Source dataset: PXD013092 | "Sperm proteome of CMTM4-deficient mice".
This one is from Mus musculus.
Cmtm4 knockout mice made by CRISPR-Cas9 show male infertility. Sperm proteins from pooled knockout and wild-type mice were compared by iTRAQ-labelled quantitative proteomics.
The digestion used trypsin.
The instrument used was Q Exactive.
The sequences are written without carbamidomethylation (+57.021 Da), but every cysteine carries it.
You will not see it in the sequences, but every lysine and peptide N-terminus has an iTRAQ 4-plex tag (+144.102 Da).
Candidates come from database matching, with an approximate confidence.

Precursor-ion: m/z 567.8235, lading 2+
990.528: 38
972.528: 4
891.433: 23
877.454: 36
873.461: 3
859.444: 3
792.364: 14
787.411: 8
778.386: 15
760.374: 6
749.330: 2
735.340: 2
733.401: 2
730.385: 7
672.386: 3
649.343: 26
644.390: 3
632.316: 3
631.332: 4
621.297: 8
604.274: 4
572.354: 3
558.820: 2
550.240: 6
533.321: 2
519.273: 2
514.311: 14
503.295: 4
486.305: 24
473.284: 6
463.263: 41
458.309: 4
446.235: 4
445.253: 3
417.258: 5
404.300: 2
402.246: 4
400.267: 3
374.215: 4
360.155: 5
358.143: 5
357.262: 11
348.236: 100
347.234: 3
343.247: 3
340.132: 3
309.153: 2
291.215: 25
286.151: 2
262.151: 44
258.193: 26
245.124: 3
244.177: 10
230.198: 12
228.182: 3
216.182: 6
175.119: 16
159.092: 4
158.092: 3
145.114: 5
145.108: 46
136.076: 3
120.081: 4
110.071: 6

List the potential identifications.
LFGAAEVQR - very high, 98%

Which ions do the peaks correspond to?
| m/z | ion |
|---|---|
| 145.11 | whole tag |
| 877.45 | y8 |
| 258.19 | b1 |
| 175.12 | y1 |
| 230.20 | a1 |
| 730.39 | y7 |
| 120.08 | F immonium |
| 402.25 | y3 |
| 158.09 | y1-NH3 |
| 859.44 | y8-H2O |
| 533.32 | b4 |
| 733.40 | b6 |
| 558.82 | prec-H2O²⁺ |
| 286.15 | y2-NH3 |

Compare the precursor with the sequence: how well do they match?
A theoretical m/z of 567.8230 puts the error at +0.8 ppm.

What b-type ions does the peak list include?
b1, b4 and b6.

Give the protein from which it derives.
Spectrin alpha chain, non-erythrocytic 1 (Sptan1, P16546), residues 251 to 259.

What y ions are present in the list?
y1, y3, y7 and y8.